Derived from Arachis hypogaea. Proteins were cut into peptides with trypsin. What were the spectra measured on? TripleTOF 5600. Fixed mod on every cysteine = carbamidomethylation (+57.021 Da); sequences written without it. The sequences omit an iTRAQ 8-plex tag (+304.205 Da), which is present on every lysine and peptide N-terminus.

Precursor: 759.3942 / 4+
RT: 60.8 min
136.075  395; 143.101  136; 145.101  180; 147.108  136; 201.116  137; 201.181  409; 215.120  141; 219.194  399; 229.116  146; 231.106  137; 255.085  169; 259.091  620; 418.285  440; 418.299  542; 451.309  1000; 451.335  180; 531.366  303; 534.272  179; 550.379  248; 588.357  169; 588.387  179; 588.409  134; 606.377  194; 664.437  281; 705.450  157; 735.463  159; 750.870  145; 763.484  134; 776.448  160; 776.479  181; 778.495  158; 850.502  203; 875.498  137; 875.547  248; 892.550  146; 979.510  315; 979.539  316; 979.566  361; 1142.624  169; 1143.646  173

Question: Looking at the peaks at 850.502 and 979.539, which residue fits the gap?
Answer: Here the gap is 129.037, a match for glutamate (E) with its residue mass of 129.043.

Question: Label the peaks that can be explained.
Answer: y1 451.309, y2 550.379, y3 664.437, y4 763.484, y5 892.550, b1 418.299, b3 588.409, b4 735.463, b5 850.502, b6 979.539, b7 1142.624, y5-NH3 875.498, immonium Y 136.075

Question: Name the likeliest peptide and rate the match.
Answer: IIGFDEYMNLVLDDAEEVNVK
ID confidence: very high, 99%

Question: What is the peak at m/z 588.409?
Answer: Ion: b3. m/z: 588.409. Corresponds to the first 3 residues (IIG), charge 1+.

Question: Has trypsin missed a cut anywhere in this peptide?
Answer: None were missed.

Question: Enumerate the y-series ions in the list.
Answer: y1, y2, y3, y4 and y5.